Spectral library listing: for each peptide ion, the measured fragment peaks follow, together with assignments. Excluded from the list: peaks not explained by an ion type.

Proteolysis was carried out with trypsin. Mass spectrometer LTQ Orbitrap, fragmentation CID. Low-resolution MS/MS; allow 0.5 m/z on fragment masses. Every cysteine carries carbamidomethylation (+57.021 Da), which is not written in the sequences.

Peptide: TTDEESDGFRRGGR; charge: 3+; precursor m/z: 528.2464
403.34:726 = y7^2+
422.53:160 = y11^3+
494.75:202 = y13^3+
504.29:152 = y9^2+
558.27:55 = b5-H2O
559.96:182 = y10-H2O^2+
568.87:137 = y10^2+
624.53:202 = y11-H2O^2+
633.38:287 = y11^2+
681.81:381 = y12-H2O^2+
690.99:1000 = y12^2+
741.62:202 = y13^2+
ID confidence: 99%

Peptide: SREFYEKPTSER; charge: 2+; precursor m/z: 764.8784
244.22:56 = b2
356.14:62 = b3-NH3
503.30:53 = b4-NH3
520.31:79 = b4
589.25:350 = y5
590.31:135 = y5 iso1
677.98:88 = b11^2+
683.08:225 = b5
699.29:59 = y6-H2O
700.35:75 = y6-NH3
717.36:653 = y6
718.39:262 = y6 iso1
756.19:1000 = precursor-H2O^2+
812.17:695 = b6
813.34:220 = b6 iso1
828.25:70 = y7-H2O
846.54:133 = y7
940.57:292 = b7
941.54:132 = b7 iso1
1009.25:116 = y8
1156.57:251 = y9
1157.66:59 = y9 iso1
1285.48:166 = y10
1286.54:63 = y10 iso1
1354.34:484 = b11
1355.35:308 = b11 iso1
ID confidence: 99%